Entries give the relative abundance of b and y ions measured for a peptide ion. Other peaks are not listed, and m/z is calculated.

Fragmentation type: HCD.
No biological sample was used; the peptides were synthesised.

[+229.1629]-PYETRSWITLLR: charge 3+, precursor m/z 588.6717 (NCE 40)
175.119	100	y1
288.203	9	y2
401.287	10	y3
438.742	11	b5 2+
482.258	5	b6 2+
490.286	22	b2
502.335	33	y4
522.819	3	y8 2+
573.343	49	y9 2+
575.298	16	b7 2+
615.419	26	y5
619.329	42	b3
631.840	16	b8 2+
637.864	4	y10 2+
682.364	25	b9 2+
719.396	8	y11 2+
720.377	7	b4
738.906	11	b10 2+
795.448	20	b11 2+
801.498	19	y6
888.530	32	y7
1363.721	3	b9

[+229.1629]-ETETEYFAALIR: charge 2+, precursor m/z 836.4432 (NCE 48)
175.119	100	y1
288.203	13	y2
359.213	54	b1
401.287	7	y3
460.260	18	b2
472.324	7	y4
543.361	5	y5
589.303	28	b3
690.351	19	b4
819.393	73	b5
853.493	6	y7
982.457	28	b6
1083.583	3	y9
1129.525	6	b7
1200.562	3	b8
1313.674	1	y11

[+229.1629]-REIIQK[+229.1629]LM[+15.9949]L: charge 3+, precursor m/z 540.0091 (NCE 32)
258.161	100	b2 2+
279.137	100	y2
613.903	100	b6 2+

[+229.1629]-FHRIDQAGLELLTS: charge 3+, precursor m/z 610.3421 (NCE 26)
106.050	2	y1
207.098	25	y2
320.182	2	y3
449.758	2	b5 2+
577.817	3	b8 2+
634.359	7	b9 2+
698.880	62	b10 2+
755.422	100	b11 2+
811.964	66	b12 2+
862.488	2	b13 2+

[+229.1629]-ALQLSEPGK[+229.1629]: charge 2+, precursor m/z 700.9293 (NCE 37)
301.207	53	b1
376.276	16	y1
414.291	36	b2
433.297	6	y2
530.350	100	y3
542.350	48	b3
655.434	18	b4
659.393	9	y4
742.466	14	b5
746.425	20	y5
859.509	10	y6
871.509	20	b6
987.567	5	y7
1025.583	1	b8
1100.651	5	y8

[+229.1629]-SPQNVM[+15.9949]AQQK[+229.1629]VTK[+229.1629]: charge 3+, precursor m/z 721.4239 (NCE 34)
317.202	100	b1
376.276	17	y1
477.323	33	y2
531.358	17	y5 2+
576.392	17	y3
595.387	17	y6 2+
630.906	33	y7 2+
656.357	17	b4
923.535	33	y12 2+

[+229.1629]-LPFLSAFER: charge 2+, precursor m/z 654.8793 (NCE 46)
175.119	100	y1
304.162	10	y2
343.254	86	b1
440.307	9	b2
451.230	9	y3
522.267	13	y4
587.375	46	b3
609.299	19	y5
700.460	18	b4
722.383	16	y6
787.492	20	b5
858.529	8	b6
869.452	14	y7
966.504	60	y8

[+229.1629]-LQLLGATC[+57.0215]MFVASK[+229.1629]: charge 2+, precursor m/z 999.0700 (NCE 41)
343.254	56	b1
376.276	22	y1
463.308	30	y2
471.313	100	b2
534.345	30	y3
584.397	50	b3
633.413	13	y4
697.481	27	b4
754.502	25	b5
780.482	9	y5
825.540	16	b6
911.522	5	y6
926.587	8	b7
1071.553	5	y7
1086.618	9	b8
1172.600	4	y8
1217.658	6	b9
1243.638	2	y9
1300.659	5	y10
1364.727	4	b10
1413.743	2	y11
1463.795	2	b11
1526.827	1	y12

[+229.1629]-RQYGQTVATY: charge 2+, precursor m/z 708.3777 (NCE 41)
182.081	46	y1
283.129	33	y2
386.271	17	b1
431.740	62	b5 2+
482.264	100	b6 2+
514.330	4	b2
531.798	45	b7 2+
567.317	23	b8 2+
617.841	1	b9 2+
677.393	5	b3
734.415	22	b4
862.473	25	b5
963.521	35	b6
1062.589	12	b7
1133.626	6	b8

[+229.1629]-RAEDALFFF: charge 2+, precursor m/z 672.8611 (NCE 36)
166.086	28	y1
313.155	34	y2
351.193	56	b4 2+
386.271	6	b1
386.711	42	b5 2+
443.253	77	b6 2+
516.787	66	b7 2+
586.351	5	b3
590.322	12	b8 2+
701.378	51	b4
772.415	44	b5
885.499	100	b6
1032.568	65	b7
1179.636	5	b8

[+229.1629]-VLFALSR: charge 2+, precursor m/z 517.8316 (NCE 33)
175.119	93	y1
262.151	7	y2
329.239	62	b1
375.235	6	y3
442.323	34	b2
446.272	10	y4
589.391	42	b3
593.341	26	y5
660.428	100	b4
706.425	65	y6
773.512	53	b5
860.544	29	b6

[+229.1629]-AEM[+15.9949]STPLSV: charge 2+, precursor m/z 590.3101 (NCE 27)
118.086	2	y1
205.118	35	y2
318.202	1	y3
415.255	42	y4
430.250	1	b2
516.303	1	y5
577.285	5	b3
664.317	5	b4
765.365	100	b5
975.502	27	b7
1062.534	2	b8

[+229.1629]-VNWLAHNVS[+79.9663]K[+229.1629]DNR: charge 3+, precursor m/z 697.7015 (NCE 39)
175.119	29	y1
289.162	100	y2
329.239	23	b1
381.227	3	y4 2+
404.189	4	y3
443.282	18	b2
475.774	10	b6 2+
532.796	15	b7 2+
582.330	5	b8 2+
629.361	27	b3
675.330	6	y9 2+
742.445	23	b4
813.482	37	b5
950.541	5	b6
1064.584	3	b7
1163.652	2	b8